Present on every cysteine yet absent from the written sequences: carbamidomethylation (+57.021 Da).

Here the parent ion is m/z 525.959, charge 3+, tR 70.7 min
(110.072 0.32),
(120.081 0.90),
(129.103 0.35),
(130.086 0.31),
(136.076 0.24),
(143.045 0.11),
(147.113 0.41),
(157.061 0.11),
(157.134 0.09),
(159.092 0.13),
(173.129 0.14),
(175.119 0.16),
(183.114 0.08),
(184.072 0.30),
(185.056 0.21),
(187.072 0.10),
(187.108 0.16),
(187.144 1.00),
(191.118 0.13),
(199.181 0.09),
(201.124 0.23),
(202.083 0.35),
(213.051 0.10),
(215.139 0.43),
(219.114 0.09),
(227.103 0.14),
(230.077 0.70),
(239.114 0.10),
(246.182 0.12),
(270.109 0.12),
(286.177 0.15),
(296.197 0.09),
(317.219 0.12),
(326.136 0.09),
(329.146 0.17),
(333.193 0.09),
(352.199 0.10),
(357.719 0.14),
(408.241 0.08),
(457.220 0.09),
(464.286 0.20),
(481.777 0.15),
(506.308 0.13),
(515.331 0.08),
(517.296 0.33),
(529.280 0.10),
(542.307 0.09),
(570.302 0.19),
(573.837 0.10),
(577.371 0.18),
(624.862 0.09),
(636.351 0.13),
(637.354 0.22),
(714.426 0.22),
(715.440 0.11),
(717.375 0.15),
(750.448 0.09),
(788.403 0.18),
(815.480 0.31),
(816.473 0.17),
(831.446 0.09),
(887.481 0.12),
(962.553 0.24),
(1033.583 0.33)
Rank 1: NDVTLAFTHLFAVK
P(correct): 99%
Bond coverage: 12 of 13
Annotation: 147.113 [y1 +K], 246.182 [y2 +V], 317.219 [y3 +A], 464.286 [y4 +F], 577.371 [y5 +L], 714.426 [y6 +H], 357.719 [y6++], 815.480 [y7 +T], 408.241 [y7++], 962.553 [y8 +F], 481.777 [y8++], 1033.583 [y9 +A], 517.296 [y9++], 573.837 [y10++ +L], 230.077 [b2 +ND], 329.146 [b3 +V], 129.103 [y1-H2O], 130.086 [y1-NH3], 213.051 [b2-NH3], 202.083 [a2], 173.129 [internal VT-CO], 183.114 [internal VT-H2O], 187.144 [internal TL-CO], 191.118 [internal AF-CO], 201.124 [internal VT], 215.139 [internal TL], 219.114 [internal AF], 239.114 [internal TH], 286.177 [internal TLA], 352.199 [internal THL], 457.220 [internal AFTH], 110.072 [imm H], 120.081 [imm F]

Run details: The proteins underwent trypsin digestion. Precursors were fragmented using HCD.